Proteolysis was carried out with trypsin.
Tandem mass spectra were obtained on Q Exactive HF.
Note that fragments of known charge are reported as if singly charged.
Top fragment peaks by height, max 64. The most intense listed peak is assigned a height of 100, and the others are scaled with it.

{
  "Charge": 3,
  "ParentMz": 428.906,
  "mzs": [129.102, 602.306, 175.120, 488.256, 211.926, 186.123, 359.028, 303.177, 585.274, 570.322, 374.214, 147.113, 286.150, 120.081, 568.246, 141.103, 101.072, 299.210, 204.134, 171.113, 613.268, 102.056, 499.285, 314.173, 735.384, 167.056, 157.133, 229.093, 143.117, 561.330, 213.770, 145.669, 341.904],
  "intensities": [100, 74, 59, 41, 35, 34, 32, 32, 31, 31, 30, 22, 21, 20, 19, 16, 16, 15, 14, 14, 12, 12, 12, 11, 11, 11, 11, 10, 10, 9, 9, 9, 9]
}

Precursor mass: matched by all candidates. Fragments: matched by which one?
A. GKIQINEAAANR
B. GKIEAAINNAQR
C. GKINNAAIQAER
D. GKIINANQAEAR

B
b and y ion matches: 3 for A, 9 for B, 3 for C and 3 for D.

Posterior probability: 0.99
Fragment matches: y1 +R at 175.120 | y2 +Q at 303.177 | y3 +A at 374.214 | y4 +N at 488.256 | y5 +N at 602.306 | b2 +GK at 186.123 | b3 +I at 299.210 | b5 +EA at 499.285 | b6 +A at 570.322 | y2-NH3 at 286.150 | y5-NH3 at 585.274 | b3-H2O 2+ at 141.103 | internal-NN at 229.093 | internal-IEA at 314.173 | imm(Q) at 101.072 | imm(E) at 102.056